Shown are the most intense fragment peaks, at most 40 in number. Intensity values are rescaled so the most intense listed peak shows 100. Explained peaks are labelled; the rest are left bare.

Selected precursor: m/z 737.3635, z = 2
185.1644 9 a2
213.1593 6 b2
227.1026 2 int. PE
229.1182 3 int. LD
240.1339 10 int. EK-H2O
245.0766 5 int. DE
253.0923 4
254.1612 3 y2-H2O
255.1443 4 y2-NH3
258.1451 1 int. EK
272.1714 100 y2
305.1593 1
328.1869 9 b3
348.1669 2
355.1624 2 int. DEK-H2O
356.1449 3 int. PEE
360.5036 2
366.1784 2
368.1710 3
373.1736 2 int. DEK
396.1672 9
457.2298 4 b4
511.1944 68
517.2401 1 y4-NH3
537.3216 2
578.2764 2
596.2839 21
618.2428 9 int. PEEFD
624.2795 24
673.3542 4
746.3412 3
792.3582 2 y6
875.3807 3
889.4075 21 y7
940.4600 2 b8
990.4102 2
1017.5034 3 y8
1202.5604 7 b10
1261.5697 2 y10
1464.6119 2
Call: VLDEKPEEFDPR
ID confidence: confident
Modified residues: none
Formula: C65H100N16O23
Theoretical neutral mass: 1472.7147 Da
Bonds covered: 7 of 11
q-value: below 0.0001
Protein's organism: Chlorobaculum tepidum
Observed mass: 1472.712 Da
Order not shown by the fragments: V1-L2, F9-D10, P11-R12

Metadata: The sample comes from Chlorobaculum tepidum TLS. Recorded for this sample: material: whole cell lysate; time: 20 hours post incubation. Digestion of the proteins employed trypsin. MS2 fragmentation method: HCD.